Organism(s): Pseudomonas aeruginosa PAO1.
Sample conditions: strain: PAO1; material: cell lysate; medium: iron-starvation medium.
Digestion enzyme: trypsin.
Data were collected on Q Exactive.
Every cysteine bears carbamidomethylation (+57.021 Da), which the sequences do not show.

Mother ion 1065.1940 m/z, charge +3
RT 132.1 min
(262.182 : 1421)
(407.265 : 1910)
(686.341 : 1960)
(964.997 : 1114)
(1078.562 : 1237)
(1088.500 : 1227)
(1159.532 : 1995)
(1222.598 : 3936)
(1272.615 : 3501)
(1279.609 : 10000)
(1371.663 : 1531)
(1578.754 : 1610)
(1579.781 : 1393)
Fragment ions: 407.265 y3 | 1078.562 y10 | 1222.598 y12 | 1279.609 y13 | 1578.754 y16 | 1088.500 b9 | 1159.532 b10 | 1272.615 b11 | 1371.663 b12
Interpretation: LFQEDPQTEAIVMIGEIGGSAEEEAAAFIK
ID confidence: 90%
Mods: none
Elemental formula: C141H221N33O49S
Monoisotopic mass: 3192.5537 Da
Mass error: +2.0 ppm
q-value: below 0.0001
Protein's organism: Pseudomonas aeruginosa